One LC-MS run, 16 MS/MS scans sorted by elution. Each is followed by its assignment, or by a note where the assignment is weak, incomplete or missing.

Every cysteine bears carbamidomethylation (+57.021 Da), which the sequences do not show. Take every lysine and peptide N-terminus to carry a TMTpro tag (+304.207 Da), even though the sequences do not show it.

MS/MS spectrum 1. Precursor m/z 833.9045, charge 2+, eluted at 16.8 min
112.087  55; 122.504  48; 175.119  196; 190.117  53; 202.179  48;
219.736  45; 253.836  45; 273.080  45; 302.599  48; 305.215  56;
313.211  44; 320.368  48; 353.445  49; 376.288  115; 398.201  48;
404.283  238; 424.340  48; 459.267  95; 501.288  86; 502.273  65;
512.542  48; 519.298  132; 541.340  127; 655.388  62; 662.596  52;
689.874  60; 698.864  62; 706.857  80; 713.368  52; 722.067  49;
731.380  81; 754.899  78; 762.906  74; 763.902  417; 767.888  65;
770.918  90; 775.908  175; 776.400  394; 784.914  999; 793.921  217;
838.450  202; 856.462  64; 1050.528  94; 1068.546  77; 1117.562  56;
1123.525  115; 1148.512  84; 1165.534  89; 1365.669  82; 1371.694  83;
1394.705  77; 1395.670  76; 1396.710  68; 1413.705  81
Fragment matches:
y1+ +R	175.119
y4+ +TSR	519.298
y6+ +PD	731.380
b1+ +V	404.283
b2+ +H	541.340
b3+ +N	655.388
b7+	1148.512
y2-H2O+	313.211
y4-H2O+	501.288
y4-NH3+	502.273
y6-H2O+	713.368
y10-H3PO4+	1165.534
b5-H3PO4+	838.450
b7-H3PO4+	1050.528
b10-H3PO4+	1394.705
a1+	376.288
precursor-H3PO4++	784.914
imm R-NH3	112.087
tag ion	305.215
Interpretation: VHNNS[Phospho]PDTSRR - 0.98

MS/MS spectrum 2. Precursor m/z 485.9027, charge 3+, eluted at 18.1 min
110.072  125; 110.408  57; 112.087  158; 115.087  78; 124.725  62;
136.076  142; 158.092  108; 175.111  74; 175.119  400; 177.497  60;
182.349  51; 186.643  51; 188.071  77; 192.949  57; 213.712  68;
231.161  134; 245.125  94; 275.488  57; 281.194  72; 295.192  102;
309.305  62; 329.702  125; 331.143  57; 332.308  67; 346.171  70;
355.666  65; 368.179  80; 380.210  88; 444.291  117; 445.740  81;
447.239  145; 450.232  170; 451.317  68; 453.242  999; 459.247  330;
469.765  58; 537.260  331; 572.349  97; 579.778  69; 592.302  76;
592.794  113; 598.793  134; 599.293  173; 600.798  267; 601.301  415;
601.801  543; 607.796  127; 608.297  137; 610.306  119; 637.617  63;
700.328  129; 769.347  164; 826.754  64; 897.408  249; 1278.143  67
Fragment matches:
y1+ +R	175.119
y4+ +STS	450.232
y5+ +S	537.260
y6+ +Y	700.328
b1++ +R	231.161
b2++ +Q	295.192
y1-NH3+	158.092
y2-NH3+	245.125
y3-NH3+	346.171
y7-H3PO4+	769.347
y8-H3PO4+	897.408
b2-NH3+	572.349
b3-H3PO4++	329.702
b8-H3PO4++	592.302
precursor-H3PO4+++	453.242
imm R-NH3	112.087
imm Y	136.076
Interpretation: RQS[Phospho]YSSTSR - 0.99

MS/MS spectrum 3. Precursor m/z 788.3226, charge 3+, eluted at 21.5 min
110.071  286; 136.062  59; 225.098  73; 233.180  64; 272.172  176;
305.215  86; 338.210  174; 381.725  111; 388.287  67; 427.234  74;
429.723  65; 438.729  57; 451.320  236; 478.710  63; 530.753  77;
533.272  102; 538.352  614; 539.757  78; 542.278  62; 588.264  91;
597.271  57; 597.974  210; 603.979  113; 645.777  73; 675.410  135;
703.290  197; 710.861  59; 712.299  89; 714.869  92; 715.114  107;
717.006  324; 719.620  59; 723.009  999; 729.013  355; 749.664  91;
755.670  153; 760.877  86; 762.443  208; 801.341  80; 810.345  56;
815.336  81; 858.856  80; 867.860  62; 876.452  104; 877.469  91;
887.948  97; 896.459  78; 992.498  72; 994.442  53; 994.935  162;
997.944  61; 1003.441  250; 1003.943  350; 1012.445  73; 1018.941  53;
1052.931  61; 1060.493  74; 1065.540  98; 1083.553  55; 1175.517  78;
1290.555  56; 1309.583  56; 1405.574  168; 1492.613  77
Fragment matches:
y1+ +K	451.320
y2+ +S	538.352
y3+ +H	675.410
y3++	338.210
y4+ +S	762.443
y4++	381.725
y5+ +D	877.469
y6+ +D	992.498
b6-H3PO4+	876.452
b6-H3PO4++	438.729
b6-H2O++	478.710
precursor-H3PO4+++	755.670
imm H	110.071
tag ion	305.215
Interpretation: SRSGS[Phospho]DS[Phospho]DDDDSHSK - 0.20 / SRS[Phospho]GSDS[Phospho]DDDDSHSK - 0.20 / S[Phospho]RSGSDS[Phospho]DDDDSHSK - 0.20 / S[Phospho]RS[Phospho]GSDSDDDDSHSK - 0.10

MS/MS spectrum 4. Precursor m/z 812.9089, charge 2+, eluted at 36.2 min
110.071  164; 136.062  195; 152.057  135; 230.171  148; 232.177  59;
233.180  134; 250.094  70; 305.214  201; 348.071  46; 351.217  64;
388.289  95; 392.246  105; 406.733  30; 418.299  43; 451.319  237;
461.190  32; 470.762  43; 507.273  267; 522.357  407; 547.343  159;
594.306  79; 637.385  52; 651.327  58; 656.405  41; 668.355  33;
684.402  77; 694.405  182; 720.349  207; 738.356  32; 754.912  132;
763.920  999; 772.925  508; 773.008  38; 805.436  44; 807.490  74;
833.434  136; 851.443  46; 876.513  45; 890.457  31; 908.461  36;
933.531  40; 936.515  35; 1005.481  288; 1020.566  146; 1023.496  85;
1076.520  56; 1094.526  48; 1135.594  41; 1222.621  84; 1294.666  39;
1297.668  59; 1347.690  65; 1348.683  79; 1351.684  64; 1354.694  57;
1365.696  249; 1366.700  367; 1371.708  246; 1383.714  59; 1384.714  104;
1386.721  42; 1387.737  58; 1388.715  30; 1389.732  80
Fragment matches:
y1+ +K	451.319
y2+ +A	522.357
y3+ +D	637.385
y4+ +G	694.405
y5+ +L	807.490
b1+ +S	392.246
b2+ +D	507.273
b3+ +S	594.306
b4+ +G	651.327
y6-H3PO4+	876.513
y7-H3PO4+	933.531
y8-H3PO4+	1020.566
y9-H3PO4+	1135.594
b5-H3PO4+	720.349
b6-H3PO4+	833.434
b7-H3PO4+	890.457
b8-H3PO4+	1005.481
b9-H3PO4+	1076.520
precursor-H3PO4++	763.920
tag ion	305.214
Interpretation: SDSGS[Phospho]LGDAK - 0.99

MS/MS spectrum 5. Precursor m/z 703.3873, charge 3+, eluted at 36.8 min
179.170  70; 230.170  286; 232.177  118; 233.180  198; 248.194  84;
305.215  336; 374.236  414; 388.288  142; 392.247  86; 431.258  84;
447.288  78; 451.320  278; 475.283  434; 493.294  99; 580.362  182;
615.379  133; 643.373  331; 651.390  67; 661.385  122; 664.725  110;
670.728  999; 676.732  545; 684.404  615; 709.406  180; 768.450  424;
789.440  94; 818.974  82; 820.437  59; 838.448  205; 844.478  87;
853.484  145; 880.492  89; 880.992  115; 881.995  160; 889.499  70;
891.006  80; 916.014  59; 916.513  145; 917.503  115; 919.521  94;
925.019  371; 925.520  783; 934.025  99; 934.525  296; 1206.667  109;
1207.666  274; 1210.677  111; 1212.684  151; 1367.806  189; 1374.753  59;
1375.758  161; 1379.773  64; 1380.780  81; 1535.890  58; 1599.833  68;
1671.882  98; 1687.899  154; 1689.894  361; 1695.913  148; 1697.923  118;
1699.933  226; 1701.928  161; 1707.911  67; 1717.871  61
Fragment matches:
y1+ +K	451.320
y2+ +E	580.362
y3+ +E	709.406
y4+ +E	838.448
y6+ +PK	1367.806
y6++	684.404
y8+ +PA	1535.890
y8++	768.450
b1+ +S	392.247
y4-H2O+	820.437
b2-H3PO4+	475.283
b4-H3PO4+	643.373
b7-H3PO4++	651.390
precursor-H3PO4+++	670.728
tag ion	305.215
Interpretation: ST[Phospho]PAPKEEEK - 0.65 / S[Phospho]TPAPKEEEK - 0.35

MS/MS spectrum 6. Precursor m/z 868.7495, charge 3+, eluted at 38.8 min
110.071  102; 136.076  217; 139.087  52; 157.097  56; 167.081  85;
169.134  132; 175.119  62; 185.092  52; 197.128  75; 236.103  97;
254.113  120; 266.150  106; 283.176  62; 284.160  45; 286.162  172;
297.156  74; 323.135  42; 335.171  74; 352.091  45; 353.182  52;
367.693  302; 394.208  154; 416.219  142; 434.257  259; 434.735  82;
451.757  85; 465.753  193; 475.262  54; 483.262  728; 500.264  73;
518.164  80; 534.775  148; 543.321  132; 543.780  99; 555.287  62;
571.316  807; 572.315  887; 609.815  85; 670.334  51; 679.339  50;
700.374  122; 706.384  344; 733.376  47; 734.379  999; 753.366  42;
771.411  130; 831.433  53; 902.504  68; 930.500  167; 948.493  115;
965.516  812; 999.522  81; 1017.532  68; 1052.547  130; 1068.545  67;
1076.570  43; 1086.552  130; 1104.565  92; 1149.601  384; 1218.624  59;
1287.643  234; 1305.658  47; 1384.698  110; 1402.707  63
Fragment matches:
y1+ +R	175.119
y5+	475.262
y6+ +P	572.315
y7+ +Q	700.374
y8+ +A	771.411
y9++ +P	434.735
y10+ +P	965.516
y10++	483.262
y11+ +S	1052.547
y12+ +P	1149.601
b1+ +E	434.257
b2+ +H	571.316
b2++	286.162
b3+ +Y	734.379
b3++	367.693
b4+ +P	831.433
b4++	416.219
b5+ +V	930.500
b5++	465.753
b6+ +S	1017.532
b7+ +S	1104.565
y6-NH3+	555.287
y10-NH3+	948.493
y13-H3PO4+	1218.624
y13-H3PO4++	609.815
y14-H3PO4+	1305.658
y15-H3PO4+	1402.707
b6-H2O+	999.522
b6-H2O++	500.264
b7-H2O+	1086.552
b7-H2O++	543.780
b10-H3PO4++	679.339
a2+	543.321
a3+	706.384
a5+	902.504
a7+	1076.570
internal-GV	157.097
internal-SP-H2O	167.081
internal-PV-CO	169.134
internal-SP	185.092
internal-PV	197.128
internal-PPA	266.150
internal-PVS	284.160
internal-PAQ	297.156
internal-PSS[Phospho]	352.091
internal-SPPA	353.182
internal-PPAQ	394.208
imm H	110.071
imm Y	136.076
Interpretation: EHYPVSSPSS[Phospho]PSPPAQPGGVSR - 0.90

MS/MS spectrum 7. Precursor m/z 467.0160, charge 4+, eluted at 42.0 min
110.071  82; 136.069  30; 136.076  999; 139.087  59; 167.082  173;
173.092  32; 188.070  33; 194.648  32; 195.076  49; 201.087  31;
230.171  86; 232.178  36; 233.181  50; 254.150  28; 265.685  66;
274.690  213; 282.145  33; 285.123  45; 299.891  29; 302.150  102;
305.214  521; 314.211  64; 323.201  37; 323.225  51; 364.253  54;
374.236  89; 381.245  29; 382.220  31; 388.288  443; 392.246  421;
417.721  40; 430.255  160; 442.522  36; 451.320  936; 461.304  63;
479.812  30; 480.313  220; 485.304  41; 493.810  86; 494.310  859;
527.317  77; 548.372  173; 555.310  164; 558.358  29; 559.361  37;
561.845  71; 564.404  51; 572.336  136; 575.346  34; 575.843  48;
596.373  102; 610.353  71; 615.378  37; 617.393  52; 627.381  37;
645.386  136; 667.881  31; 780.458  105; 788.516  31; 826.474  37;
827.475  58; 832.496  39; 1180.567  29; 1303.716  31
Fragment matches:
y1+ +K	451.320
y2+ +P	548.372
y2++	274.690
b1+ +S	392.246
b2+ +Y	555.310
b3++ +K	494.310
b4++ +Y	575.843
y3-H3PO4+	617.393
y4-H3PO4+	780.458
b3-H2O++	485.304
b5-H3PO4++	610.353
a1+	364.253
a2+	527.317
precursor-H3PO4++++	442.522
internal-YK	596.373
imm Y	136.076
tag ion	305.214
Interpretation: SYKYS[Phospho]PK - 0.99

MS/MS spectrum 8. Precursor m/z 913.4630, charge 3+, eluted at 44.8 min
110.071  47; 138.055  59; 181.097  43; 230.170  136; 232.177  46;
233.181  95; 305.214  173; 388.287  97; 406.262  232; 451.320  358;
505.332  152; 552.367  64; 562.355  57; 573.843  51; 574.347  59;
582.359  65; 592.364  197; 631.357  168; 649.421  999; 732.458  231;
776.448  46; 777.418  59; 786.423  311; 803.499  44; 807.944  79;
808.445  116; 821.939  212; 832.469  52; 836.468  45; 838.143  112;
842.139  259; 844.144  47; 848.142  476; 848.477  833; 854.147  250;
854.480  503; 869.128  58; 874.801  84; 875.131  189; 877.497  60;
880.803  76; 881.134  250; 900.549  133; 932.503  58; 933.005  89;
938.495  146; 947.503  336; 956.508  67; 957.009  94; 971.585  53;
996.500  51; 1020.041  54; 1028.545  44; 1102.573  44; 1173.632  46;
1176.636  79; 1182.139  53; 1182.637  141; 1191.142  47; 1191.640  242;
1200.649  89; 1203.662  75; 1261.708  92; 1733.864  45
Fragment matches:
y1+ +K	451.320
y2+ +T	552.367
y3+ +P	649.421
b1+ +T	406.262
b2+ +V	505.332
b3+ +S	592.364
b5+ +PS	776.448
b6+ +T	877.497
b8++ +IR	573.843
b9+ +D	1261.708
b9++	631.357
y4-H3PO4+	732.458
y5-H3PO4+	803.499
y6-H3PO4+	900.549
y7-H3PO4+	971.585
b3-H2O+	574.347
b13-H3PO4++	786.423
b14-H3PO4++	821.939
b17-H3PO4++	996.500
precursor-H3PO4+++	880.803
tag ion	305.214
Interpretation: TVSPSTIRDGPSS[Phospho]APAT[Phospho]PTK - 0.75 / TVSPSTIRDGPS[Phospho]SAPAT[Phospho]PTK - 0.25

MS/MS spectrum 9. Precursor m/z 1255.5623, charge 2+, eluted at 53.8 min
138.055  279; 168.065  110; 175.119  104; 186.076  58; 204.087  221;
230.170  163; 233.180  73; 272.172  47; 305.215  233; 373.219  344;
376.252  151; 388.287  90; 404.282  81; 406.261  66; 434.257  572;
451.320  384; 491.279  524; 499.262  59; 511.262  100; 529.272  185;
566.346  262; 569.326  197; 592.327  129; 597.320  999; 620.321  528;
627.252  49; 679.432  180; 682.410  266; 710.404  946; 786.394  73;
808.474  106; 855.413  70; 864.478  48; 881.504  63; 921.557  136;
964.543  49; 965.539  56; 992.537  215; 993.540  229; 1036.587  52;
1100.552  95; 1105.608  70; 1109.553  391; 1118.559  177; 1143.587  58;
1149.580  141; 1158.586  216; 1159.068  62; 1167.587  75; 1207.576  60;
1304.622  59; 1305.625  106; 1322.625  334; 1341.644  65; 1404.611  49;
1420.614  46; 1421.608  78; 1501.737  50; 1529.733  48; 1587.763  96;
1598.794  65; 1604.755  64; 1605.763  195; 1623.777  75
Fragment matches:
y1+ +R	175.119
y3+ +PT	373.219
y5+ +SS[Phospho]	627.252
b1+ +E	434.257
b2+ +Y	597.320
b3+ +I	710.404
b5+ +PG	864.478
b6+ +Q	992.537
y5-H3PO4+	529.272
y13-H3PO4+	1420.614
a1+	406.261
a2+	569.326
a3+	682.410
a6+	964.543
tag ion	305.215
a6+ isotope	965.539
b6+ isotope	993.540
y13-H3PO4+ isotope	1421.608
Interpretation: EYIPGQPPLS[Phospho]QSSDSS[Phospho]PTR - 0.25 / EYIPGQPPLSQS[Phospho]SDSS[Phospho]PTR - 0.20 / EYIPGQPPLSQSS[Phospho]DSS[Phospho]PTR - 0.20 / EYIPGQPPLS[Phospho]QSSDS[Phospho]SPTR - 0.10

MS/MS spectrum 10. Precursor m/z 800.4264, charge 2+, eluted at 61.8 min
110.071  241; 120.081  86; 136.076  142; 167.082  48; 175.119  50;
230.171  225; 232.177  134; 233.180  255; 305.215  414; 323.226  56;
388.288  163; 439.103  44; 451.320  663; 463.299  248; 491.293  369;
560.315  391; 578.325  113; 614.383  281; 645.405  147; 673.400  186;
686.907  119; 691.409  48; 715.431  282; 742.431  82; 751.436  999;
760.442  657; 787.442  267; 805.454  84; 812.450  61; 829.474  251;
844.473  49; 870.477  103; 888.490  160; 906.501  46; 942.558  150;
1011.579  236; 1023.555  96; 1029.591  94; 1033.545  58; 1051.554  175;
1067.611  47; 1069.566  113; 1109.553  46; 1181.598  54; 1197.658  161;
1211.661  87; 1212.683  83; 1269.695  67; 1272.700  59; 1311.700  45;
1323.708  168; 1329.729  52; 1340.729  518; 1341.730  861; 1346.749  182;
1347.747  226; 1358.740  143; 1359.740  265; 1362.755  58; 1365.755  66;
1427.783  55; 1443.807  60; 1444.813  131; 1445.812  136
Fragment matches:
y1+ +K	451.320
y2+ +Y	614.383
y3+ +T	715.431
y4+ +N	829.474
y5+ +L	942.558
y6+ +S[Phospho]	1109.553
b1+ +W	491.293
y4-NH3+	812.450
y6-H3PO4+	1011.579
b2-H3PO4+	560.315
b3-H3PO4+	673.400
b4-H3PO4+	787.442
b5-H3PO4+	888.490
b6-H3PO4+	1051.554
a1+	463.299
precursor-H3PO4++	751.436
imm Y	136.076
tag ion	305.215
Interpretation: WS[Phospho]LNTYK - 0.99

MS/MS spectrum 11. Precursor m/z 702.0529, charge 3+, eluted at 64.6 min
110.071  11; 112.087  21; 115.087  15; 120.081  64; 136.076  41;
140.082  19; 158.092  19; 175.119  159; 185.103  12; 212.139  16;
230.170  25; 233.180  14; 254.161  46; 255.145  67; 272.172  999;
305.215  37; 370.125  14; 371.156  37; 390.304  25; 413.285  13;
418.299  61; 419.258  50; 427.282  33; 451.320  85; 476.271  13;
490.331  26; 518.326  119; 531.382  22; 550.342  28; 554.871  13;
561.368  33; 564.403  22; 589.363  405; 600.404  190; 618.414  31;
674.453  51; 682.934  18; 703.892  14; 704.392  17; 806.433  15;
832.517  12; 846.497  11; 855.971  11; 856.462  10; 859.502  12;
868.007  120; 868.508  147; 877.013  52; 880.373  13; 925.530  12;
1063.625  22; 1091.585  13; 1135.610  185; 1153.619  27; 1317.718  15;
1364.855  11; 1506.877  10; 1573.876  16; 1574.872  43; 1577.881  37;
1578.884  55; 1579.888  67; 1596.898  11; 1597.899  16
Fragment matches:
y1+ +R	175.119
y2+ +P	272.172
y11+	1153.619
y13++ +PR	703.892
b1+ +L	418.299
b2+ +L	531.382
b5++ +S[Phospho]PR	476.271
b7+ +PS	1135.610
y1-NH3+	158.092
y2-H2O+	254.161
y2-NH3+	255.145
b3-H3PO4+	600.404
b5-H3PO4++	427.282
b10-H3PO4+	1364.855
b10-H3PO4++	682.934
b14-H3PO4++	868.007
a1+	390.304
internal-PTGD	371.156
imm R-NH3	112.087
tag ion	305.215
y13++ isotope	704.392
b14-H3PO4++ isotope	868.508
Interpretation: LLS[Phospho]PRPSLLTPTGDPR - 0.99

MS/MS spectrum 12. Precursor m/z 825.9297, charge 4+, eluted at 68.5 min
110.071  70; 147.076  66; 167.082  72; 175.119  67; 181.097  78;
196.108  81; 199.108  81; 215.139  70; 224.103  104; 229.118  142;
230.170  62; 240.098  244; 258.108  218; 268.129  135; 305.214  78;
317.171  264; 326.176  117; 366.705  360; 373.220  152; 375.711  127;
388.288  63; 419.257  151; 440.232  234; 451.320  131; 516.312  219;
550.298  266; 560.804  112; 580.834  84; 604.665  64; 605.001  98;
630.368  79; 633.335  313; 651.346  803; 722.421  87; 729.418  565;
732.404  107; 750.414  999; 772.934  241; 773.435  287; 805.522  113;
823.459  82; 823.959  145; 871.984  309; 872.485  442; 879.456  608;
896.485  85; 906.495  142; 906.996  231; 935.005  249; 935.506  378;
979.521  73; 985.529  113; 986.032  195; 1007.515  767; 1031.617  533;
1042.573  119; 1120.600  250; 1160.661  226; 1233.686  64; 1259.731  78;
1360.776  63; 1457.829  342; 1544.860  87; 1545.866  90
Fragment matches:
y1+ +R	175.119
y3+ +PT	373.220
y4+ +K	805.522
y6+ +PE	1031.617
y6++	516.312
y7+ +E	1160.661
y7++	580.834
y8+ +V	1259.731
y8++	630.368
y9+ +T	1360.776
y10+ +P	1457.829
y10++	729.418
y11+ +S	1544.860
y11++	772.934
y12++ +T	823.459
y13++ +P	871.984
b1+ +N	419.257
b2+ +M	550.298
b3+ +T	651.346
b4+ +V	750.414
b5+ +E	879.456
b6+ +Q	1007.515
b7+ +L	1120.600
b8+ +L	1233.686
y14-H3PO4++	906.495
y15-H3PO4++	935.005
y16-H3PO4++	985.529
b3-H2O+	633.335
b4-H2O+	732.404
a4+	722.421
a6+	979.521
internal-PT-H2O	181.097
internal-PT	199.108
internal-LT	215.139
internal-VE	229.118
internal-EQ-H2O	240.098
internal-EQ	258.108
tag ion	305.214
y11++ isotope	773.435
y12++ isotope	823.959
y13++ isotope	872.485
y14-H3PO4++ isotope	906.996
y15-H3PO4++ isotope	935.506
y16-H3PO4++ isotope	986.032
y11+ isotope	1545.866
Interpretation: NMTVEQLLTGS[Phospho]PTSPTVEPEKPTR - 0.99

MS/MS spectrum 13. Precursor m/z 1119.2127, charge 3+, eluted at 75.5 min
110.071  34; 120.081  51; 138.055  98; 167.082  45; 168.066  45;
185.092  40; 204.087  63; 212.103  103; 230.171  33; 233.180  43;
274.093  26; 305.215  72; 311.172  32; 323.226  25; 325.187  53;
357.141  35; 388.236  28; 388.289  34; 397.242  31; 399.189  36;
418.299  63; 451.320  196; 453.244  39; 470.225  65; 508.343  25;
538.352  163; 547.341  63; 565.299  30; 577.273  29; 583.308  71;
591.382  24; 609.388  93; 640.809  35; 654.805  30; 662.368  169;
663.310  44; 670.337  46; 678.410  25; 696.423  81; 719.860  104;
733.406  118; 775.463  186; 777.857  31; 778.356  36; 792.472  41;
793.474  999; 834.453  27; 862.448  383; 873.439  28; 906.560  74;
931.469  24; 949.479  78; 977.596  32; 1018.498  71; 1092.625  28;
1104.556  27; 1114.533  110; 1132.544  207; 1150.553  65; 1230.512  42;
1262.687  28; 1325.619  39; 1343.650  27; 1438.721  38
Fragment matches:
y1+ +K	451.320
y2+ +S	538.352
y3+ +A	609.388
y4+ +S	696.423
y5+ +P	793.474
y5++	397.242
y6+ +L	906.560
y7+ +A	977.596
y8+ +D	1092.625
b1+ +L	418.299
b2+ +E	547.341
b3+ +D	662.368
b4+ +A	733.406
b5+ +E	862.448
b6+ +S	949.479
b8+ +S[Phospho]N	1230.512
y3-H2O+	591.382
y4-H2O+	678.410
y5-H2O+	775.463
y5-H2O++	388.236
y10-H3PO4+	1262.687
b6-H2O+	931.469
b7-H3PO4+	1018.498
b8-H3PO4+	1132.544
b10-H3PO4+	1343.650
a5+	834.453
internal-PS-H2O	167.082
internal-PS	185.092
internal-NP	212.103
internal-PNL	325.187
internal-PNLQ	453.244
tag ion	305.215
Interpretation: LEDAESS[Phospho]NPNLQSLLS[Phospho]TDALPSASK - 0.45 / LEDAESS[Phospho]NPNLQS[Phospho]LLSTDALPSASK - 0.25 / LEDAESS[Phospho]NPNLQSLLST[Phospho]DALPSASK - 0.20

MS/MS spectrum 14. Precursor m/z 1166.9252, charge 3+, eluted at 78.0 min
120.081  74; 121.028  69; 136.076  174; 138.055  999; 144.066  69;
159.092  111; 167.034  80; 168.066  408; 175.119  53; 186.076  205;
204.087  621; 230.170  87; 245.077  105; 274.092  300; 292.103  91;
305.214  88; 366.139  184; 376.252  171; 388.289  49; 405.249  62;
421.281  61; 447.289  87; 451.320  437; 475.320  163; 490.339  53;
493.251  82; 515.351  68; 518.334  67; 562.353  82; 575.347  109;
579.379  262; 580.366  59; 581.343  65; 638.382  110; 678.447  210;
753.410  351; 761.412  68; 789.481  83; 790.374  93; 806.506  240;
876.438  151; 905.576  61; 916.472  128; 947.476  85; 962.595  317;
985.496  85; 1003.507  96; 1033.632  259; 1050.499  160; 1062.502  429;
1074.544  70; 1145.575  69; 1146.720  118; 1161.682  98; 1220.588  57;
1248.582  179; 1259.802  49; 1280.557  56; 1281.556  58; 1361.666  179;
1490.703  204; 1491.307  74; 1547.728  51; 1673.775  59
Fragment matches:
y1+ +K	451.320
y2+ +Q	579.379
y3+ +V	678.447
y4+ +Q	806.506
y5+ +V	905.576
y6+ +G	962.595
y7+ +A	1033.632
y8+ +L	1146.720
y9+ +L	1259.802
b1+ +A	376.252
b2+ +A	447.289
b4+ +GA	575.347
b6+ +GE	761.412
b7+ +D	876.438
b8+ +A	947.476
b9+ +D	1062.502
b10+ +W	1248.582
b11+ +L	1361.666
b12+ +E	1490.703
b13+ +G	1547.728
y2-NH3+	562.353
y4-NH3+	789.481
b15-H3PO4+	1673.775
a10+	1220.588
internal-ED	245.077
imm W	159.092
tag ion	305.214
Interpretation: AAGAGEDADWLEGGS[Phospho]PVSGQLLAGVQVQK - 0.85 / AAGAGEDADWLEGGSPVS[Phospho]GQLLAGVQVQK - 0.15

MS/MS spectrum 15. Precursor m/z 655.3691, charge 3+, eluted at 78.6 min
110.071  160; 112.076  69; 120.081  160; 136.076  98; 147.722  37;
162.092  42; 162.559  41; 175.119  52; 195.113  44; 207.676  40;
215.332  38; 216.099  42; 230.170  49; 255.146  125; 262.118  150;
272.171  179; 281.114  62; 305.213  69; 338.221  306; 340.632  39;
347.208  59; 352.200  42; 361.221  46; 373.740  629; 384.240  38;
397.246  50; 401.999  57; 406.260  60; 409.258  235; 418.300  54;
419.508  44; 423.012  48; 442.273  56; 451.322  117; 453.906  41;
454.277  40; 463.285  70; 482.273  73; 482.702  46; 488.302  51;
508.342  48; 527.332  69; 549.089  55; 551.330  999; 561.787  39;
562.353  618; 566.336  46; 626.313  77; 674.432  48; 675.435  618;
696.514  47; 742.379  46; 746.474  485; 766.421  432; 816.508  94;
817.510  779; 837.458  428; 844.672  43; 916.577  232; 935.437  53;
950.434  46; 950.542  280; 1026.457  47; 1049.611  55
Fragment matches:
y1+ +R	175.119
y2+ +P	272.171
y8+	935.437
b1+ +T	406.260
b2+ +G	463.285
b3+ +V	562.353
b4+ +L	675.435
b5+ +A	746.474
b6+ +A	817.510
b7+ +V	916.577
y2-NH3+	255.146
y4-H3PO4+	454.277
y5-H3PO4+	551.330
y7-H3PO4+	766.421
y8-H3PO4+	837.458
y9-H3PO4+	950.542
y10-H3PO4+	1049.611
internal-SQ	216.099
tag ion	305.213
Interpretation: TGVLAAVLASQPS[Phospho]IPR - 0.99

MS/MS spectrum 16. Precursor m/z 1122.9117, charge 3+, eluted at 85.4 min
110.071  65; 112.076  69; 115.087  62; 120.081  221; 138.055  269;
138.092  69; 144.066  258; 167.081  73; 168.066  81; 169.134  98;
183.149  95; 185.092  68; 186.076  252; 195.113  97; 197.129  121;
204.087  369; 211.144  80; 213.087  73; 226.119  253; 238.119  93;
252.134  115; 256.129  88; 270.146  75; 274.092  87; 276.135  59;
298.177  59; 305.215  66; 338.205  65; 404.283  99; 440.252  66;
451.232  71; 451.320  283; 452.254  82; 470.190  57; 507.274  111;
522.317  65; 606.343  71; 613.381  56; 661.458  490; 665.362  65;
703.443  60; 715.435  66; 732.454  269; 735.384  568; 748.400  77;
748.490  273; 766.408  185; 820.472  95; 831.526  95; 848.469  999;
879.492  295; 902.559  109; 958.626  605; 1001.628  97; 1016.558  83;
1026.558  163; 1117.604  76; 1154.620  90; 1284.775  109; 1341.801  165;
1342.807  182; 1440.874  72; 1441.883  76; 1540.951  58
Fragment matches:
y1+ +K	451.320
y3+ +PL	661.458
y4+ +S	748.490
y6+ +PL	958.626
b2+ +SD	507.274
b3+ +V	606.343
b4+ +E	735.384
b5+ +I	848.469
b7+ +PA	1016.558
b8+ +T	1117.604
a5+	820.472
internal-PAT-H2O	252.134
internal-PAT	270.146
internal-TVP	298.177
imm F	120.081
tag ion	305.215
Interpretation: SDVEIPATVTAFS[Phospho]FEDDTVPLSPLK - 0.35 / SDVEIPATVT[Phospho]AFSFEDDTVPLSPLK - 0.35 / SDVEIPATVTAFSFEDDT[Phospho]VPLSPLK - 0.15

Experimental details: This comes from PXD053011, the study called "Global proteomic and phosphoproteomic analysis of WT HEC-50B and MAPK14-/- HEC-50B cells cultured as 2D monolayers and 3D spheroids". In terms of species, the sample is from Homo sapiens. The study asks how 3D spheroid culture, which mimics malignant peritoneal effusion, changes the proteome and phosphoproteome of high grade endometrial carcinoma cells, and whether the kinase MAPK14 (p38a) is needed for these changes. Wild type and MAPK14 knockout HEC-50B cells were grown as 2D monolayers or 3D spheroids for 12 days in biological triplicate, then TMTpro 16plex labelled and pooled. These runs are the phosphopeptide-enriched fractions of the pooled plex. Recorded for this sample: strain: HEC-50B; material: cells; time: 12 days culture; extract: phosphopeptides (Fe-NTA enrichment); mixed conditions: wild type and MAPK14 knockout, 2D monolayer and 3D spheroid; fraction: 2. The peptides result from digestion with trypsin. MS/MS on Orbitrap Exploris 480, fragmentation by HCD.